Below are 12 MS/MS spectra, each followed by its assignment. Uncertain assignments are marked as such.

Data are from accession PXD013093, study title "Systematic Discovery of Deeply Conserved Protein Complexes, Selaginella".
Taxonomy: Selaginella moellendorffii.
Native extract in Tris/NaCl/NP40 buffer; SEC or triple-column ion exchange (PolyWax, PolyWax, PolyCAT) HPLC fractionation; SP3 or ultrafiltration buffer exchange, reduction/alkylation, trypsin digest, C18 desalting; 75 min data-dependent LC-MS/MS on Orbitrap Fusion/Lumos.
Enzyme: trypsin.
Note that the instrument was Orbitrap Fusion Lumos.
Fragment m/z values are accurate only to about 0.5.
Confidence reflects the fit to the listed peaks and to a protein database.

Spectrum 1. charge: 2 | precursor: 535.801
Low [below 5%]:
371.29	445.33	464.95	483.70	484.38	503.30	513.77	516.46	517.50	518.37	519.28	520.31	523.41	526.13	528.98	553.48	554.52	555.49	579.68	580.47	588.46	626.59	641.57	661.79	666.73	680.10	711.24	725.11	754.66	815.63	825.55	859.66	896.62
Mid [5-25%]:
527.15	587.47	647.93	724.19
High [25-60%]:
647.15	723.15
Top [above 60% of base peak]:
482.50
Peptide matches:
- AALDIAAQAAR: 0.90
PTMs: none
Matched peaks: {"parent-H2O^2+": 527.15, "y6": 587.47, "b5": 484.38, "y5": 516.46, "y8": 815.63, "y4": 445.33, "b9": 825.55, "b6": 555.49, "b10": 896.62, "y6 isotope": 588.46}

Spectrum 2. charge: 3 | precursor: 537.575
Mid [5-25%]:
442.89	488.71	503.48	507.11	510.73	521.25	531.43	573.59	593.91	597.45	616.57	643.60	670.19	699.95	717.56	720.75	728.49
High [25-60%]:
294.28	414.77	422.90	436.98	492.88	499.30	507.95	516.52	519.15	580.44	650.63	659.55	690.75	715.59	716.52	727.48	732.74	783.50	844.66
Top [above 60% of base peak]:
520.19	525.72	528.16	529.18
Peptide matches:
- TNHIMWTM[+15.9949]GNDFK: 0.99
PTMs: oxidation on M8
Matched peaks: {"b8^2+": 516.52, "b11^2+": 659.55, "y6": 727.48, "y8^2+": 507.95, "y5": 580.44, "y2": 294.28, "y7^2+": 414.77, "b6": 783.50, "b7^2+": 442.89, "b5": 597.45, "y6 isotope": 728.49, "y9^2+": 573.59}

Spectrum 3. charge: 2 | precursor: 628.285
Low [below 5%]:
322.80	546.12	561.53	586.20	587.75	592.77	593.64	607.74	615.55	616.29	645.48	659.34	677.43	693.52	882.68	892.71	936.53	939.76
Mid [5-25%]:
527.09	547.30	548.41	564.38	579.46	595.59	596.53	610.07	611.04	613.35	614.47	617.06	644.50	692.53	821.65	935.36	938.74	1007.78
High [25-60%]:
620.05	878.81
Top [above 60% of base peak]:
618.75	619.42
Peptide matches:
- M[+15.9949]TDAEIFEQR: 0.99
PTMs: oxidation on M1
Matched peaks: {"parent-H2O^2+": 619.42, "y4": 579.46, "y5": 692.53, "y8": 1007.78, "y6": 821.65, "b5": 564.38, "y7": 892.71, "y5 isotope": 693.52, "b6": 677.43, "y4-H2O": 561.53}

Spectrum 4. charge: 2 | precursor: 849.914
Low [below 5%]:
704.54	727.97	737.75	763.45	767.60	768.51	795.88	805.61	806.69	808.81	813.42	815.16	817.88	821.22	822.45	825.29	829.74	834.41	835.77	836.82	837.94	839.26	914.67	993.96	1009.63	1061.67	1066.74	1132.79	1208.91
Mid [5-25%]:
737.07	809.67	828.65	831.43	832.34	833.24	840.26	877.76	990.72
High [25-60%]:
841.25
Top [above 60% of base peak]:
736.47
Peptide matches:
- QFSQSMINM[+15.9949]GAIEVK: 0.90
PTMs: oxidation on M9
Matched peaks: {"parent-H2O^2+": 841.25, "y9": 990.72, "y11": 1208.91, "b7": 822.45, "b7-NH3": 805.61}

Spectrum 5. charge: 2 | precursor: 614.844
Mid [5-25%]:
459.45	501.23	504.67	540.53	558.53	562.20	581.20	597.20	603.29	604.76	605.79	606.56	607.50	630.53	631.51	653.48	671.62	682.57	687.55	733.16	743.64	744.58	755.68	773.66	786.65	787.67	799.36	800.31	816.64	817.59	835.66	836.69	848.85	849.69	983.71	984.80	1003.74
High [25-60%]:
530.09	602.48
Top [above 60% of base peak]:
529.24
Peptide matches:
- EEALDIVNVVK: 0.90
PTMs: none
Matched peaks: {"y7": 786.65, "y5": 558.53, "y7 isotope": 787.67, "y6": 671.62, "b6-H2O": 653.48, "y4": 459.45, "b9": 983.71}

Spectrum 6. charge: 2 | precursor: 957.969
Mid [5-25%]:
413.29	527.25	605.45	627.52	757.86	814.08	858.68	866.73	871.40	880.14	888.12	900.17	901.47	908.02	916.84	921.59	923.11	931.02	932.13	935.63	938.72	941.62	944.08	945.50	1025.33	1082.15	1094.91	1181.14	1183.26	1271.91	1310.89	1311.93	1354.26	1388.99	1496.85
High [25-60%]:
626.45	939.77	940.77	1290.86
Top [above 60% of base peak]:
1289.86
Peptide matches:
- [+42.0106]-GELANVPVEDLMGELMR: 0.90
PTMs: acetylation on the N-terminus
Matched peaks: {"y11": 1289.86, "b6": 626.45, "y11 isotope": 1290.86, "b14": 1496.85, "y5": 605.45, "y12": 1388.99, "b6 isotope": 627.52, "y11-H2O": 1271.91, "b12": 1310.89, "b4": 413.29}

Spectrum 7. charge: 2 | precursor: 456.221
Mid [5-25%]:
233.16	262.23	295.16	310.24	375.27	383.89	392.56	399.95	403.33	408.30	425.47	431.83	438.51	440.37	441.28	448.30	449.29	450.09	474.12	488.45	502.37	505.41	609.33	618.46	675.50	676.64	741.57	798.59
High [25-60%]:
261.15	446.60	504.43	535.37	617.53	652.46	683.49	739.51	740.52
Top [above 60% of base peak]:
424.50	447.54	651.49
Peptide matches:
- M[+15.9949]M[+15.9949]LELSR: 0.95
PTMs: oxidation on M1 and oxidation on M2
Matched peaks: {"parent-H2O^2+": 447.54, "y5": 617.53, "y4": 504.43, "y5 isotope": 618.46, "b3": 408.30, "y3": 375.27, "y4 isotope": 505.41, "b2": 295.16}

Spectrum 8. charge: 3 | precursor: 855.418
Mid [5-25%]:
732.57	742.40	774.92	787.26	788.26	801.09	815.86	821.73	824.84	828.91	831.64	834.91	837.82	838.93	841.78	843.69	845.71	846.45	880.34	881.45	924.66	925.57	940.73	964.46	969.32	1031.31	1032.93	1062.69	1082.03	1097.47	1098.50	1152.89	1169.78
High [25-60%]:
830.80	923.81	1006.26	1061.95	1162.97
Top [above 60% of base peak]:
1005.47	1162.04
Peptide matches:
- LEEALYSVSFEQHWLQAQTER: 0.99
PTMs: none
Matched peaks: {"y16^2+": 1005.47, "y19^2+": 1162.04, "y15^2+": 923.81, "y17^2+": 1061.95, "y13^2+": 830.80, "y18^2+": 1097.47, "y14^2+": 880.34, "y12^2+": 787.26, "y19^3+": 774.92}

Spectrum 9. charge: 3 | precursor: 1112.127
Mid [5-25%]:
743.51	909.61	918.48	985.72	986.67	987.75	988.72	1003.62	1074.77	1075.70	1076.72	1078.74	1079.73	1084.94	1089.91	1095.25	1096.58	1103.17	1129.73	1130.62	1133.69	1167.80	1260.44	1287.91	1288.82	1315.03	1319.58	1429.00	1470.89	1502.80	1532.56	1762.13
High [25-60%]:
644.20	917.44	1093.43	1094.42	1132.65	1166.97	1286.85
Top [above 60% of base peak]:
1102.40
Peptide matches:
- ESVEENEDAEPGSEGSEGSEPDSPFGEDGLPR: 0.90
PTMs: none
Matched peaks: {"y22^2+": 1102.40, "y23^2+": 1166.97, "b10": 1132.65, "y22-H2O^2+": 1093.43, "y12^2+ or b12^2+": 644.20, "y12": 1286.85, "y9": 987.75, "y10": 1074.77, "y10 isotope": 1075.70, "y12 isotope": 1287.91, "b10 isotope": 1133.69, "b9": 1003.62, "y7": 743.51, "y9 isotope": 988.72, "b9-NH3": 986.67, "b9-H2O": 985.72, "b30^2+": 1532.56}

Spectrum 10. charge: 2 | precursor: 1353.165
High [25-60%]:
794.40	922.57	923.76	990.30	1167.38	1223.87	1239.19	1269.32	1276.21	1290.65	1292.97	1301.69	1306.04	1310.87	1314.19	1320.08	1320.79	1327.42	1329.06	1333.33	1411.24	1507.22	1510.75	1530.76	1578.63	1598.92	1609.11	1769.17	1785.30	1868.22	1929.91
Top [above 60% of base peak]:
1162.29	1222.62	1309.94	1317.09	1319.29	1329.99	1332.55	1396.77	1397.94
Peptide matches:
- GVQVTPEQVEELSSSNVYTGEPDIK: 0.60
Matched peaks: {"y12 or b12": 1309.94, "y13": 1396.77, "y11": 1222.62, "y8": 922.57}

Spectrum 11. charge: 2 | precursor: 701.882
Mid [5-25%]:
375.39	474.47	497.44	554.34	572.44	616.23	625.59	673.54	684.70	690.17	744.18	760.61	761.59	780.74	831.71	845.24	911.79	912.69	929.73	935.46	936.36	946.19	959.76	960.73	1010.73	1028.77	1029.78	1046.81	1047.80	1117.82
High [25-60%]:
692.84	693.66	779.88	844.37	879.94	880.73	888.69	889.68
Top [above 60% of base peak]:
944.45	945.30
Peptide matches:
- ATIASAGASQAVLDK: 0.99
PTMs: none
Matched peaks: {"y9": 888.69, "parent-H2O^2+": 692.84, "y7": 760.61, "y11": 1046.81, "y11 isotope": 1047.80, "b12": 1028.77, "y10": 959.76, "y3": 375.39, "y4": 474.47, "b12-H2O": 1010.73, "y13^2+": 616.23, "b6-H2O": 497.44, "y8": 831.71, "b11-NH3": 912.69, "b12 isotope": 1029.78, "b7": 572.44, "y6": 673.54, "y7 isotope": 761.59, "b8-H2O": 625.59, "b11": 929.73, "y12": 1117.82, "b11-H2O": 911.79}

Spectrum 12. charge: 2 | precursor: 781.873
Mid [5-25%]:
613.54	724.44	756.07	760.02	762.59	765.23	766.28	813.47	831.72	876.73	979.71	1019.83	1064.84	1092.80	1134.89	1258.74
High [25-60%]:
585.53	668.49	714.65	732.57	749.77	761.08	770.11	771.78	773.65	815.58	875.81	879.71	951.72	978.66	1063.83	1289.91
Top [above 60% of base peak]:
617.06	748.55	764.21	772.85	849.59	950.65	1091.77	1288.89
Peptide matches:
- SPDEALAM[+15.9949]ADQIASK: 0.90
PTMs: oxidation on M8
Matched peaks: {"y9": 950.65, "parent-H2O^2+": 772.85, "y8": 879.71, "y10": 1063.83, "y7": 732.57, "y9 isotope": 951.72, "a6": 585.53, "b12": 1258.74, "b8-H2O": 813.47, "y11": 1134.89, "b8": 831.72, "y10 isotope": 1064.84, "b6": 613.54}